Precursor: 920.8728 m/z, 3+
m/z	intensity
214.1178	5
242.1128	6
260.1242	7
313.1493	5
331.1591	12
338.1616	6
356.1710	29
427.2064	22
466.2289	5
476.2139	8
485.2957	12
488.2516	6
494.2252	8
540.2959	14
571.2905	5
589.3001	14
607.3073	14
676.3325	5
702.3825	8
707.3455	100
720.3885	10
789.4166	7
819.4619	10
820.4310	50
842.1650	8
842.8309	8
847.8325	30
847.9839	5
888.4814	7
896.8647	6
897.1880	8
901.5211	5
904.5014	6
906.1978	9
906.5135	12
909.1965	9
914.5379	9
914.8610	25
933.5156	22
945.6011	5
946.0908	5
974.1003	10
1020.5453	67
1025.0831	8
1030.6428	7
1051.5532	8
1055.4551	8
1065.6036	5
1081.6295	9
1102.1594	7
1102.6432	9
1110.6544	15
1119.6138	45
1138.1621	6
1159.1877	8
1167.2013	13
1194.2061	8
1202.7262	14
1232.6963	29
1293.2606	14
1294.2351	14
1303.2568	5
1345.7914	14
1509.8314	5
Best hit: AFHALC[+57.0215]LGSGGLRLALGLLQLLPGRR with an M+1 precursor [99%]
Chemical formula: C124H211N39O30S; Matched intensity: 36%; Backbone bonds with an ion: 15 of 25; Measured neutral mass: 2759.597 Da (M+1 peak)
Fragment matches:
214.1178	5	n/a
242.1128	6	n/a
260.1242	7	n/a
313.1493	5	n/a
331.1591	12	n/a
338.1616	6	b3-H2O
356.1710	29	b3
427.2064	22	b4
466.2289	5	n/a
476.2139	8	n/a
485.2957	12	y4
488.2516	6	n/a
494.2252	8	n/a
540.2959	14	b5
571.2905	5	n/a
589.3001	14	n/a
607.3073	14	n/a
676.3325	5	n/a
702.3825	8	n/a
707.3455	100	n/a
720.3885	10	n/a
789.4166	7	n/a
819.4619	10	b16++
820.4310	50	n/a
842.1650	8	n/a
842.8309	8	n/a
847.8325	30	y24+++
847.9839	5	b17++
888.4814	7	n/a
896.8647	6	y25+++
897.1880	8	y25+++ isotope
901.5211	5	n/a
904.5014	6	b18++
906.1978	9	n/a
906.5135	12	n/a
909.1965	9	n/a
914.5379	9	parent-H2O+++
914.8610	25	parent-NH3+++
933.5156	22	n/a
945.6011	5	y18++
946.0908	5	y18++ isotope
974.1003	10	y19++
1020.5453	67	n/a
1025.0831	8	b20++
1030.6428	7	y20++
1051.5532	8	n/a
1055.4551	8	n/a
1065.6036	5	n/a
1081.6295	9	b21++
1102.1594	7	y21-NH3++
1102.6432	9	y21-NH3++ isotope
1110.6544	15	y21++
1119.6138	45	n/a
1138.1621	6	b22++
1159.1877	8	n/a
1167.2013	13	y22++
1194.2061	8	y23-NH3++
1202.7262	14	y23++
1232.6963	29	n/a
1293.2606	14	b25++
1294.2351	14	n/a
1303.2568	5	n/a
1345.7914	14	n/a
1509.8314	5	n/a

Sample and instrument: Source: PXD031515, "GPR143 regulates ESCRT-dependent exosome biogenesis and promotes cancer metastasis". organism=Homo sapiens. Recorded on Q Exactive.